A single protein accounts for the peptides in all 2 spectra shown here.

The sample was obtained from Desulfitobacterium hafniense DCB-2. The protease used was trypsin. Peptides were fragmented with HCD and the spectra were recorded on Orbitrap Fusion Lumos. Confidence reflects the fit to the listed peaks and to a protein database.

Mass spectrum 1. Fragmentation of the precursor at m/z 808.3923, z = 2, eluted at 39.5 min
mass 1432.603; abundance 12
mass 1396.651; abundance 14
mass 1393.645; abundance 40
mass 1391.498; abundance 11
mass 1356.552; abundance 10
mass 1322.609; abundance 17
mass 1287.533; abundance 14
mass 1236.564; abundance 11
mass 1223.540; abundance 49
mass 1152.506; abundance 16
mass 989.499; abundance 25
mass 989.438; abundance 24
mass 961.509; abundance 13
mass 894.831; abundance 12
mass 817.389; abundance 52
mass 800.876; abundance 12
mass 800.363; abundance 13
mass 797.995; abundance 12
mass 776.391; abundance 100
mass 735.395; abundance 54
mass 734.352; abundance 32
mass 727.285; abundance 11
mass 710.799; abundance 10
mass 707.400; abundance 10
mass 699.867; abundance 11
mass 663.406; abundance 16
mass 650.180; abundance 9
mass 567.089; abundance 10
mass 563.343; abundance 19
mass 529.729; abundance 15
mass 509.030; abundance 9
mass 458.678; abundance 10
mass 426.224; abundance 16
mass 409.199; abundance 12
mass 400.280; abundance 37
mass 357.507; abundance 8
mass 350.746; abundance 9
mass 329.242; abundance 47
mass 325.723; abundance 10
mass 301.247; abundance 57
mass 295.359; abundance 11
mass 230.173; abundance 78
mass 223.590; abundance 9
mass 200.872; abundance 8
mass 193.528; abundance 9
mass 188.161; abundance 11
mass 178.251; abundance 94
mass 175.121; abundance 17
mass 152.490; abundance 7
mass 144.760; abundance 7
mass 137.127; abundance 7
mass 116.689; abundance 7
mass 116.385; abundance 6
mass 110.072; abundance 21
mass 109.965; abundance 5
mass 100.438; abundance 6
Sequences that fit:
1) [TMT6plex]-VAYGDM[Oxidation]GNHHNR (prob. 0.98)
What each peak is:
175.121  y1
426.224  y3
734.352  y6
1287.533  y11
329.242  b1
400.280  b2
563.343  b3
735.395  b5
409.199  y3-NH3
817.389  y7-CH4SO
989.438  y9-CH4SO
1152.506  y10-CH4SO
1223.540  y11-CH4SO
989.499  b8-CH4SO
301.247  a1
707.400  a5
776.391  p-CH4SO^2
110.072  imm(H)
230.173  whole tag

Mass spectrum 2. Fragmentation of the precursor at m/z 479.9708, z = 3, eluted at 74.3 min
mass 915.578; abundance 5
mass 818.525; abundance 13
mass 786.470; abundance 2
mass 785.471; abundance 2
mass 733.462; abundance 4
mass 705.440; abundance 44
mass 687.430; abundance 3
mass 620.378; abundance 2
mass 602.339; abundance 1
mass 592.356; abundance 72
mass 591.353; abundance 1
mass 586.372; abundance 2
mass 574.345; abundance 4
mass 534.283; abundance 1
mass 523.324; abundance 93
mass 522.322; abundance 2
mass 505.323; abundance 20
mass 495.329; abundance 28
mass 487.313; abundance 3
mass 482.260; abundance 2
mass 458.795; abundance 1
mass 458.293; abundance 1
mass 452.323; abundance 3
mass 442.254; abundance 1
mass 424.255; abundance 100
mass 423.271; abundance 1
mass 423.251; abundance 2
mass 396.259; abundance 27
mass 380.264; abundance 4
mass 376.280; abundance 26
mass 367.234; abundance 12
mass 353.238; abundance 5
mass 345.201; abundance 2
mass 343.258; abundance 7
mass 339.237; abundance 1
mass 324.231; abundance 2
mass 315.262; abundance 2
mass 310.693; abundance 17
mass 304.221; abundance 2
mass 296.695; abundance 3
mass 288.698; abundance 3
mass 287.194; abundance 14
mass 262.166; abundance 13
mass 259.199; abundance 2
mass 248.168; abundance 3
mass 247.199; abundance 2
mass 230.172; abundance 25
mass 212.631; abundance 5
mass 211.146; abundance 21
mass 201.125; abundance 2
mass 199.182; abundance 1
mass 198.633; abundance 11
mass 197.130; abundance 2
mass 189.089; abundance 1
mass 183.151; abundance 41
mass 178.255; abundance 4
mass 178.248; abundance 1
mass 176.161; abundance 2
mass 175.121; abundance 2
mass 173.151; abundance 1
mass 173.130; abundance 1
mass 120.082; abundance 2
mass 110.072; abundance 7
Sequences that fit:
1) [TMT6plex]-GHVPLLSEK[TMT6plex] (prob. 0.99)
What each peak is:
376.280  y1
505.323  y2
592.356  y3
705.440  y4
818.525  y5
915.578  y6
458.293  y6^2
287.194  b1
424.255  b2
212.631  b2^2
523.324  b3
262.166  b3^2
620.378  b4
310.693  b4^2
733.462  b5
367.234  b5^2
487.313  y2-H2O
574.345  y3-H2O
687.430  y4-H2O
259.199  a1
396.259  a2
495.329  a3
173.130  internal LS-CO
183.151  internal PL-CO
197.130  internal VP
201.125  internal LS
211.146  internal PL
324.231  internal PLL
110.072  imm(H)
230.172  whole tag
458.795  y6^2 iso1

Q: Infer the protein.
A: Carbon monoxide dehydrogenase (Dhaf_0882, B8FX59).

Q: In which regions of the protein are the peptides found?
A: VAYGDMGNHHNR (146-157), GHVPLLSEK (259-267).

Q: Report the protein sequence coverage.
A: 3% of the protein: 21 of 635 residues.